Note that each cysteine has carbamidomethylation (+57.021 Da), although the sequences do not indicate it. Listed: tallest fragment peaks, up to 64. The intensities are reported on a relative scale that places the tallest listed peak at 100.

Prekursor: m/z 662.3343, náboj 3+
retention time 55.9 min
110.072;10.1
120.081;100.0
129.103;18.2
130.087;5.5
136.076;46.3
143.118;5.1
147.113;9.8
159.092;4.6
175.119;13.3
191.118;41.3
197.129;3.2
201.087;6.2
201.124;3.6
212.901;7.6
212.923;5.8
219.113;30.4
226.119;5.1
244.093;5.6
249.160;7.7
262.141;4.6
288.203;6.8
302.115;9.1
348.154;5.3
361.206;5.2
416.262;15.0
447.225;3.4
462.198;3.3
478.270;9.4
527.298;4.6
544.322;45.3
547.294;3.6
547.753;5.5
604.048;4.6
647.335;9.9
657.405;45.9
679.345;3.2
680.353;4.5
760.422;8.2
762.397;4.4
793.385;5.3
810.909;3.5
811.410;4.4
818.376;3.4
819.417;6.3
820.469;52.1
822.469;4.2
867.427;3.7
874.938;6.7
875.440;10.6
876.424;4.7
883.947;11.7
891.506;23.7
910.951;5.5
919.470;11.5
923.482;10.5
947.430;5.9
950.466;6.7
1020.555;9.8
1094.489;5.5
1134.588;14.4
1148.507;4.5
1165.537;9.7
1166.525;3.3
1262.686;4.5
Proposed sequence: FAENFNKNEAYLQQLR (firm, 99%)
Modifications: none
Formula: C89H133N25O27
Mass error: +0.4 ppm
Share of listed intensity explained: 75%
Bond coverage: 14 of 15
Source protein: H-2 class II histocompatibility antigen, E-S beta chain isoform X1 (mhc2d4b, A0A1L1QZR0)
Neutral mass: 1983.981 Da
Order not shown by the fragments: F5-N6
Assigned peaks: immonium F at 120.081, immonium Y at 136.076, y1+ at 175.119, a2+ at 191.118, int(AE) at 201.087, b2+ at 219.113, int(EN) at 244.093, y2+ at 288.203, b3+ at 348.154, y3+ at 416.262, b4+ at 462.198, y4-NH3+ at 527.298, y4+ at 544.322, b9++ at 547.753, y5+ at 657.405, y11-NH3++ at 680.353, y12++ at 762.397, y13-NH3++ at 810.909, y13-NH3++ isotope at 811.410, y13++ at 819.417, y6+ at 820.469, y14-H2O++ at 874.938, y14-NH3++ at 875.440, y14++ at 883.947, y7+ at 891.506, y15-NH3++ at 910.951, y15++ at 919.470, b8-H2O+ at 947.430, y8+ at 1020.555, b9+ at 1094.489, y9+ at 1134.588, b10-NH3+ at 1148.507, b10+ at 1165.537, y10+ at 1262.686

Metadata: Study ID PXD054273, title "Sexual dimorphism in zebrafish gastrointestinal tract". Sample source (organism): Danio rerio. Enzyme used for proteolysis: trypsin. The spectra come from Q Exactive HF, and fragmentation was by HCD.